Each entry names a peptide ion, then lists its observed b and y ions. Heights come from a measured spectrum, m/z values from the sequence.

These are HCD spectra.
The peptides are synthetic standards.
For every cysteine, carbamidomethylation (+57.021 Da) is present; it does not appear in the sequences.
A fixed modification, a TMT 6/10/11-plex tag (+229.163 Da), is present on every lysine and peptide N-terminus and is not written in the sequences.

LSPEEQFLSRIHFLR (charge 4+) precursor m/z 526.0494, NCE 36
175.119 19 <y1>
286.669 2 <y4(2+)>
288.203 3 <y2>
343.254 17 <b1>
347.882 1 <y8(3+)>
396.905 2 <y9(3+)>
421.261 2 <y6(2+)>
430.286 100 <b2>
435.271 8 <y3>
464.777 21 <y7(2+)>
521.319 46 <y8(2+)>
557.970 1 <y13(3+)>
572.330 7 <y4>
594.854 71 <y9(2+)>
656.382 52 <b4>
658.883 41 <y10(2+)>
685.414 7 <y5>
708.888 2 <b10(2+)>
723.404 28 <y11(2+)>
785.424 20 <b5>
787.926 7 <y12(2+)>
913.483 9 <b6>

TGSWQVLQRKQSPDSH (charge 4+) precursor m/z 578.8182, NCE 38
156.077 100 <y1>
243.109 26 <y2>
331.218 4 <b1>
388.239 5 <b2>
455.188 5 <y4>
475.271 24 <b3>
548.331 3 <b10(3+)>
592.323 4 <y8(2+)>
620.028 4 <b12(3+)>
661.351 11 <b4>
690.721 82 <b14(3+)>
712.894 5 <y10(2+)>
719.732 12 <b15(3+)>
762.428 7 <y11(2+)>
789.409 13 <b5>
826.458 5 <y12(2+)>
888.478 4 <b6>
1001.562 4 <b7>

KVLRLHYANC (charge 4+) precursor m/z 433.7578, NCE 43
179.048 73 <y1>
293.091 4 <y2>
294.218 19 <b1(2+)>
319.232 35 <b4(3+)>
343.752 15 <b2(2+)>
356.927 6 <b5(3+)>
400.294 22 <b3(2+)>
402.613 100 <b6(3+)>
456.968 34 <b7(3+)>
478.344 24 <b4(2+)>
480.647 17 <b8(3+)>
518.661 18 <b9(3+)>
534.887 24 <b5(2+)>
587.428 6 <b1>
603.416 43 <b6(2+)>
684.948 5 <b7(2+)>
799.581 3 <b3>

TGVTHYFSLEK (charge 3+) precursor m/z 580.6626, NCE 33
363.211 100 <b5(2+)>
376.276 26 <y1>
388.239 3 <b2>
426.755 1 <y5(2+)>
444.742 42 <b6(2+)>
487.308 15 <b3>
505.318 37 <y2>
518.277 12 <b7(2+)>
561.793 10 <b8(2+)>
576.816 3 <y7(2+)>
588.355 55 <b4>
618.402 22 <y3>
682.856 1 <b10(2+)>
705.434 53 <y4>
725.414 25 <b5>
852.503 36 <y5>
888.478 2 <b6>
1015.566 8 <y6>

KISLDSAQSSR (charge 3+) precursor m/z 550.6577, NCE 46
175.119 71 <y1>
262.151 33 <y2>
294.218 25 <b1(2+)>
349.183 9 <y3>
350.760 11 <b2(2+)>
394.276 25 <b3(2+)>
450.818 8 <b4(2+)>
477.242 7 <y4>
508.331 100 <b5(2+)>
548.279 9 <y5>
551.847 40 <b6(2+)>
587.428 6 <b1>
635.311 78 <y6>
651.395 3 <b8(2+)>
700.512 2 <b2>
738.427 5 <b10(2+)>
750.338 16 <y7>
787.544 3 <b3>
863.422 9 <y8>
950.454 21 <y9>
1015.655 7 <b5>
1063.538 17 <y10>
1102.687 3 <b6>

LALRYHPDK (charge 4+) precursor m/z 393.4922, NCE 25
294.681 81 <y3(2+)>
328.538 2 <b6(3+)>
342.242 6 <b4(2+)>
343.254 2 <b1>
376.276 17 <y1>
399.231 8 <b8(3+)>
414.291 3 <b2>
423.774 5 <b5(2+)>
491.303 31 <y2>
492.303 100 <b6(2+)>
588.355 6 <y3>
846.540 1 <b5>

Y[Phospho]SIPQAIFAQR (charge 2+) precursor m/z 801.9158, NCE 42
175.119 63 <y1>
303.178 12 <y2>
374.215 17 <y3>
473.200 52 <b1>
521.283 21 <y4>
560.232 80 <b2>
634.367 11 <y5>
673.316 100 <b3>
705.404 13 <y6>
770.369 3 <b4>
833.463 6 <y7>
898.427 20 <b5>
930.516 68 <y8>
969.464 23 <b6>
1043.600 7 <y9>
1082.548 6 <b7>
1130.632 13 <y10>
1229.617 2 <b8>

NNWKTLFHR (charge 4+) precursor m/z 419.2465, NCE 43
156.593 6 <y2(2+)>
175.119 100 <y1>
312.178 31 <y2>
344.213 97 <b1>
458.256 81 <b2>
459.246 67 <y3>
501.300 13 <b4(2+)>
515.822 7 <y6(2+)>
551.824 2 <b5(2+)>
572.330 16 <y4>
644.335 11 <b3>
673.378 20 <y5>

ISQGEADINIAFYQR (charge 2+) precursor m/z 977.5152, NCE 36
175.119 56 <y1>
303.178 8 <y2>
343.254 82 <b1>
430.286 38 <b2>
466.241 17 <y3>
558.345 26 <b3>
613.309 13 <y4>
615.366 17 <b4>
684.346 22 <y5>
744.409 31 <b5>
797.430 11 <y6>
815.446 12 <b6>
911.473 16 <y7>
930.473 100 <b7>
1024.557 90 <y8>
1043.557 16 <b8>
1139.584 15 <y9>
1157.600 41 <b9>
1210.621 26 <y10>
1270.684 14 <b10>
1339.664 4 <y11>
1341.721 17 <b11>
1396.686 32 <y12>
1488.790 3 <b12>
1524.744 9 <y13>
1611.776 54 <y14>
1779.911 11 <b14>